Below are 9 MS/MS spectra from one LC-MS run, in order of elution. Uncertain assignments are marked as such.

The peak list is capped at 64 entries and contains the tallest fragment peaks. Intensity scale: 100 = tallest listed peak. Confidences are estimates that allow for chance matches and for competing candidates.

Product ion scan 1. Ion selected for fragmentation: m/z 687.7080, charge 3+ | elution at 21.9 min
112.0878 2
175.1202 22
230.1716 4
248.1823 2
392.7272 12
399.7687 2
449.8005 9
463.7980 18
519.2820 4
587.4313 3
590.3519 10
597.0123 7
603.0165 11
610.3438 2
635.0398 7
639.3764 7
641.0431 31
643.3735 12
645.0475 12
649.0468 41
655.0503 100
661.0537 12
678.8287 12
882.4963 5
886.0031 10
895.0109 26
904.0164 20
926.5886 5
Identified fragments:
- y1 +R, 175.1202
- y6++, 392.7272
- b1 +[TMT6plex]-K[TMT6plex], 587.4313
- b4++ +GPG, 399.7687
- b5 +Q, 926.5886
- b5++, 463.7980
- y9-H3PO4++, 519.2820
- b8-H3PO4++, 590.3519
- b13-H3PO4++, 895.0109
- precursor-H3PO4+++, 655.0503
- Imm-R-NH3, 112.0878
- cleaved tag, 230.1716
First choice: [TMT6plex]-K[TMT6plex]GPGQPSS[Phospho]PQRLDR
Reliability: medium
Runners-up: [TMT6plex]-K[TMT6plex]GPGQPS[Phospho]SPQRLDR - very low
The site of the modification is ambiguous.
From protein: CD2 antigen cytoplasmic tail-binding protein 2 (CD2BP2, O95400)

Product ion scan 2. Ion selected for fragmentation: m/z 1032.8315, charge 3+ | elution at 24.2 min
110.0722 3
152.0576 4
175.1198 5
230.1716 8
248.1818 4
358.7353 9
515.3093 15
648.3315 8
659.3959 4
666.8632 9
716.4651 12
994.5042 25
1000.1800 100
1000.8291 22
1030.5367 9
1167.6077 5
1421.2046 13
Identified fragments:
- y1 +R, 175.1198
- y4 +PSK[TMT6plex], 716.4651
- y4++, 358.7353
- b4, 659.3959
- b7 +ENQ, 1030.5367
- b8 +H, 1167.6077
- b9++ +Q, 648.3315
- y7-H3PO4++, 515.3093
- y10-H3PO4++, 666.8632
- precursor-H3PO4+++, 1000.1800
- Imm-H, 110.0722
- cleaved tag, 230.1716
First choice: [TMT6plex]-STQIENQHQGAQDTSDLMS[Phospho]PSK[TMT6plex]R
Reliability: fairly high
Modified residues: a TMT 6/10/11-plex tag on the N-terminus, phosphorylation on S19 and a TMT 6/10/11-plex tag on K22
Molecular formula: C118[13C]8H209N36[15N]2O48PS
Mass error: -0.7 ppm
From protein: Integrator complex subunit 10 (INTS10, Q9NVR2)
Residues the ladder does not order: S1-I4, E5-Q7, G10-S19, P20-K22

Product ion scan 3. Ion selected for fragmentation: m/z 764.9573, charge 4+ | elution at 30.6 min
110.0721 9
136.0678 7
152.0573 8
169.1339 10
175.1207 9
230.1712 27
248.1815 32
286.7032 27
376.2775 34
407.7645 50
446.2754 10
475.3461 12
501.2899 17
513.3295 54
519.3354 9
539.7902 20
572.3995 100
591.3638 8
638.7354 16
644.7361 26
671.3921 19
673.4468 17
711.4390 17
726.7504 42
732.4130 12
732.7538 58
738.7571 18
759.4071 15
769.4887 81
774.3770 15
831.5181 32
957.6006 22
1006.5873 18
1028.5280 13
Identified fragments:
- y1 +K[TMT6plex], 376.2775
- y2 +V, 475.3461
- y3 +P, 572.3995
- y3++, 286.7032
- y4 +T, 673.4468
- y6 +GT, 831.5181
- y12++, 711.4390
- b9-H3PO4++, 769.4887
- b13-H2O++, 1006.5873
- cleaved tag, 230.1712
First choice: [TMT6plex]-K[TMT6plex]SPSGPVK[TMT6plex]S[Phospho]PPLSPVGTTPVK[TMT6plex]
Reliability: low
Runners-up: [TMT6plex]-K[TMT6plex]S[Phospho]PSGPVK[TMT6plex]SPPLSPVGTTPVK[TMT6plex] - very low; [TMT6plex]-K[TMT6plex]SPS[Phospho]GPVK[TMT6plex]SPPLSPVGTTPVK[TMT6plex] - very low
The site of the modification is ambiguous.
From protein: Ashwin (C2orf49, Q9BVC5)

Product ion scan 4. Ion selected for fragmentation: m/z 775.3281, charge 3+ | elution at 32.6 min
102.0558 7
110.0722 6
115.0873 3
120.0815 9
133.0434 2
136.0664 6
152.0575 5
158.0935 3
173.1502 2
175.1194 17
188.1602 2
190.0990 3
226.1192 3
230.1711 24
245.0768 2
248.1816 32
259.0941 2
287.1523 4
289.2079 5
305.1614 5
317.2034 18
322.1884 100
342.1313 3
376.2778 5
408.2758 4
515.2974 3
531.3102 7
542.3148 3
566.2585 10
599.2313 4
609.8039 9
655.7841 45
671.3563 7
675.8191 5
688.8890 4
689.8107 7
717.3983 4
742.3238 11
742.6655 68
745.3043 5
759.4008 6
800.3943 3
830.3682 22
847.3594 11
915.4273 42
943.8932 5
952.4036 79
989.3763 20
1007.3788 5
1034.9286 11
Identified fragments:
- y1 +R, 175.1194
- y2 +F, 322.1884
- y4 +ED, 566.2585
- b1 +[+229.1629]-S, 317.2034
- b3 +PQ, 542.3148
- b4 +E, 671.3563
- b5 +E, 800.3943
- b6 +D, 915.4273
- b8++ +FR, 609.8039
- y1-NH3, 158.0935
- y2-NH3, 305.1614
- y7-H3PO4, 847.3594
- a1, 289.2079
- precursor-H3PO4+++, 742.6655
- int. PQ, 226.1192
- int. ED, 245.0768
- int. EE, 259.0941
- int. PQEED, 599.2313
- Imm-E, 102.0558
- Imm-F, 120.0815
- cleaved tag, 230.1711
First choice: [+229.1629]-SPQEEDFRC[+58.0055]PS[+79.9663]DEDFR
Reliability: fairly high
From protein: RNA-binding protein 12B (RBM12B, Q8IXT5)

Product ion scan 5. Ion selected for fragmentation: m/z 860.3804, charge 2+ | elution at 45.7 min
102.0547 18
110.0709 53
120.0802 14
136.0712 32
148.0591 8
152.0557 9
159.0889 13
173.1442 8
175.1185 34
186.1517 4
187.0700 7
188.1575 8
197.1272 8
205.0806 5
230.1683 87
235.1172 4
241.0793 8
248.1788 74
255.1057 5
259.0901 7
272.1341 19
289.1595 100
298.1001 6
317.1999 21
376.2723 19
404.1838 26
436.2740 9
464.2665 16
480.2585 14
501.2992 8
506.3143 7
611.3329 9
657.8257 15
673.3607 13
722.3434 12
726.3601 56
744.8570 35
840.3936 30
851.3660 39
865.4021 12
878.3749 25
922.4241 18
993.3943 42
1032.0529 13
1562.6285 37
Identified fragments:
- y1 +R, 175.1185
- y2 +N, 289.1595
- y3 +D, 404.1838
- b1 +[+229.1629]-S, 317.1999
- b2 +F, 464.2665
- b3 +F, 611.3329
- b4 +D, 726.3601
- b5 +N, 840.3936
- y2-NH3, 272.1341
- a2, 436.2740
- precursor-H2O++, 851.3660
- Imm-F, 120.0802
- cleaved tag, 230.1683
First choice: [+229.1629]-SFFDNISC[+58.0055]DDNR
Reliability: fairly high
From protein: Protein LSM14 homolog A (LSM14A, Q8ND56)

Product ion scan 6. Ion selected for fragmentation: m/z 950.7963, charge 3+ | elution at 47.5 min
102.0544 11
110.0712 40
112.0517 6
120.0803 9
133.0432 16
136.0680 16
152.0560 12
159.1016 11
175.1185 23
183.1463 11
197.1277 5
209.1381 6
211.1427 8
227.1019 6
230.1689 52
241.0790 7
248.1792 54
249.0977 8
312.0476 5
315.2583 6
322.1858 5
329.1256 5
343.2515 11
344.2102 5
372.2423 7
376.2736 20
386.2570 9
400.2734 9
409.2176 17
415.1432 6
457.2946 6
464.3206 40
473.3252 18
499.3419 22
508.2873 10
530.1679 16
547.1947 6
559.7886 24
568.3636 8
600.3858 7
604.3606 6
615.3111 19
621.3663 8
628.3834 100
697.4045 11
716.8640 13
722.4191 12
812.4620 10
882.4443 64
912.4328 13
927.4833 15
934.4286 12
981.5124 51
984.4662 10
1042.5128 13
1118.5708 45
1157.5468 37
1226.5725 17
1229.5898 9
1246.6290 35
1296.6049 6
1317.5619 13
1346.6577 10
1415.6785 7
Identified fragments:
- y1 +R, 175.1185
- y2 +F, 322.1858
- y3 +S, 409.2176
- y4 +V, 508.2873
- y5 +I, 621.3663
- y6 +T, 722.4191
- b1 +[+229.1629]-L, 343.2515
- b2 +G, 400.2734
- b3 +V, 499.3419
- b4 +E, 628.3834
- b6 +PS, 812.4620
- b7 +D, 927.4833
- b8 +D, 1042.5128
- b9 +D, 1157.5468
- b16++, 984.4662
- y10-H2O, 1229.5898
- y10-H2O++, 615.3111
- a1, 315.2583
- a4, 600.3858
- int. PSDD, 415.1432
- int. PSDDD, 530.1679
- Imm-E, 102.0544
- Imm-H, 110.0712
- Imm-F, 120.0803
- cleaved tag, 230.1689
First choice: [+229.1629]-LGVEPSDDDC[+58.0055]VSVQHVC[+58.0055]TIVSFR
Reliability: fairly high
From protein: Hexokinase-1 (HK1, P19367)

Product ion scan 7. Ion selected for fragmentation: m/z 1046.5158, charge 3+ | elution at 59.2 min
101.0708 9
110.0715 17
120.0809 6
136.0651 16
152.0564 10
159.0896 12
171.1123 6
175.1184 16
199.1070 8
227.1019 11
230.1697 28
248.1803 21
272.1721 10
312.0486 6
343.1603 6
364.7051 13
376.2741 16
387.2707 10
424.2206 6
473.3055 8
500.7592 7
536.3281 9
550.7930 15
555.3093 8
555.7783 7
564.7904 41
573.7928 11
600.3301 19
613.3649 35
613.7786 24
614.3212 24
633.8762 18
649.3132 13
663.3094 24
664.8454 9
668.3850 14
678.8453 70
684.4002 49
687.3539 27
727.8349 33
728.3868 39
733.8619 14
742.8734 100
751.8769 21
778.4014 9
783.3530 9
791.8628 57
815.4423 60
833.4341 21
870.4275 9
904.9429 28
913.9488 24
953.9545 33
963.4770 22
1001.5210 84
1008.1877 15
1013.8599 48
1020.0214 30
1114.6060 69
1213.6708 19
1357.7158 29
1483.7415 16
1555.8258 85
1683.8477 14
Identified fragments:
- y1 +R, 175.1184
- y3 +VI, 387.2707
- y5 +PE, 613.3649
- y6 +A, 684.4002
- y7 +M, 815.4423
- y8 +W, 1001.5210
- y9 +L, 1114.6060
- y10 +V, 1213.6708
- y12 +GS, 1357.7158
- y14 +PT, 1555.8258
- b2 +[TMT6plex]-SR, 473.3055
- b8++, 613.7786
- b9++ +V, 663.3094
- b10++ +E, 727.8349
- b11++ +Q, 791.8628
- y15-H2O++, 833.4341
- b4-H3PO4++, 364.7051
- b7-H3PO4++, 500.7592
- b8-H3PO4++, 564.7904
- b9-H3PO4++, 614.3212
- b10-H3PO4++, 678.8453
- b11-H3PO4++, 742.8734
- b11-NH3++, 783.3530
- b14-H3PO4++, 870.4275
- b15-H3PO4++, 913.9488
- b16-H3PO4++, 963.4770
- b17-H3PO4++, 1020.0214
- precursor-H3PO4+++, 1013.8599
- int. PT-CO, 171.1123
- int. PT, 199.1070
- int. PE, 227.1019
- int. PTGS, 343.1603
- int. PTGSVL, 555.3093
- Imm-Q, 101.0708
- Imm-W, 159.0896
- cleaved tag, 230.1697
First choice: [TMT6plex]-SRWS[Phospho]GSQQVEQPTGSVLWMAPEVIR
Reliability: medium
Runners-up: [TMT6plex]-S[Phospho]RWSGSQQVEQPTGSVLWMAPEVIR - very low
The site of the modification is ambiguous.
From protein: RAF proto-oncogene serine/threonine-protein kinase (RAF1, P04049)

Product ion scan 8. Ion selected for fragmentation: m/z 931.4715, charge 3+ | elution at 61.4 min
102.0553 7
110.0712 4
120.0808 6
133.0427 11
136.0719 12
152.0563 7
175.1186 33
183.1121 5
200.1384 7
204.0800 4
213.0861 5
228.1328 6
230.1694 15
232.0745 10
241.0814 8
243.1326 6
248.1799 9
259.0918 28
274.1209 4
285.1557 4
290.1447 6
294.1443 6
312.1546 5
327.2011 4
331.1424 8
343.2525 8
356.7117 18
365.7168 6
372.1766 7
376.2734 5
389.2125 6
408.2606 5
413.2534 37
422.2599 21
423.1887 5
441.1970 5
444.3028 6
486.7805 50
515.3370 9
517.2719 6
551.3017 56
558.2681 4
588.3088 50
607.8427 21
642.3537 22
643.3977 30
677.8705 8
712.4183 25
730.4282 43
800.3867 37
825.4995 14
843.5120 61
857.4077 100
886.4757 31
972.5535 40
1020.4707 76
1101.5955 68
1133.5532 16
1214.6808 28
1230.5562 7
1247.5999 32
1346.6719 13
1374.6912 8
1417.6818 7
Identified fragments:
- y1 +R, 175.1186
- y2 +D, 290.1447
- y3 +V, 389.2125
- y4 +Q, 517.2719
- y5 +A, 588.3088
- y7 +PD, 800.3867
- y8 +G, 857.4077
- y9 +Y, 1020.4707
- y10 +L, 1133.5532
- y11 +N, 1247.5999
- y12 +V, 1346.6719
- b1 +[+229.1629]-I, 343.2525
- b2 +T, 444.3028
- b3 +A, 515.3370
- b4 +Q, 643.3977
- b5 +S, 730.4282
- b6 +I, 843.5120
- b7 +E, 972.5535
- b8 +E, 1101.5955
- b9 +L, 1214.6808
- b5-H2O, 712.4183
- b6-H2O, 825.4995
- int. NL-CO, 200.1384
- int. PD, 213.0861
- int. NL, 228.1328
- int. EE-H2O, 241.0814
- int. IE, 243.1326
- int. EE, 259.0918
- int. AVN, 285.1557
- int. VNL, 327.2011
- int. IEE, 372.1766
- Imm-E, 102.0553
- cleaved tag, 230.1694
First choice: [+229.1629]-ITAQSIEELC[+58.0055]AVNLYGPDAQVDR
Reliability: fairly high
From protein: DNA-dependent protein kinase catalytic subunit (PRKDC, P78527)

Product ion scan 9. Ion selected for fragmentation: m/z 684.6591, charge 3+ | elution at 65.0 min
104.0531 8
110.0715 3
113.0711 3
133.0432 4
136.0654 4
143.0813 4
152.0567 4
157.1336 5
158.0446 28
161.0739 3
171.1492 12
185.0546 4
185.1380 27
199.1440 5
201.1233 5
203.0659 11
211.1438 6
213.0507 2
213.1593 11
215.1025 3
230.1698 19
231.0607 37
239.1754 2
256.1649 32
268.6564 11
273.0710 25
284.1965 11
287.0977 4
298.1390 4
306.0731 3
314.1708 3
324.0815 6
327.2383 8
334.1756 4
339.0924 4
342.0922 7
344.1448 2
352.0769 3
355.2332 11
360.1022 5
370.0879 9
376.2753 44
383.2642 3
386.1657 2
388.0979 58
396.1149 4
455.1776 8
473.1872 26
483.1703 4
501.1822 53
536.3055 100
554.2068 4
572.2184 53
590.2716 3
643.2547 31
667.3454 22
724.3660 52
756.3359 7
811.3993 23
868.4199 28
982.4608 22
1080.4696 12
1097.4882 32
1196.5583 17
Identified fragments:
- y1 +K[+229.1629], 376.2753
- b1 +[+42.0106]-D, 158.0446
- b2 +D, 273.0710
- b3 +D, 388.0979
- b4 +I, 501.1822
- b5 +A, 572.2184
- b6 +A, 643.2547
- b7 +L, 756.3359
- y8-H2O, 1080.4696
- y9-H2O++, 590.2716
- b3-H2O, 370.0879
- b4-H2O, 483.1703
- b5-H2O, 554.2068
- a3, 360.1022
- a4, 473.1872
- int. IAA, 256.1649
- int. ALV, 284.1965
- int. DNG, 287.0977
- int. VVD, 314.1708
- int. DDI, 344.1448
- int. AALV, 355.2332
- int. ALVV, 383.2642
- int. VDNG, 386.1657
- Imm-M, 104.0531
- cleaved tag, 230.1698
First choice: [+42.0106]-DDDIAALVVDNGSGMC[+58.0055]K[+229.1629]
Reliability: fairly high
From protein: Actin, cytoplasmic 1 (ACTB, P60709)

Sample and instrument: Organism of origin: Homo sapiens. Experimental condition: strain: NCI-H1155; material: cells; health: lung cancer cell line; dose: 1 µM; time: 3 h; extract: IMAC phosphopeptide enrichment; tmt channels: DMSO vehicle, foretinib, cabozantinib (duplicates each). The enzyme used for digestion was trypsin. Measurements were performed with Q Exactive as the instrument.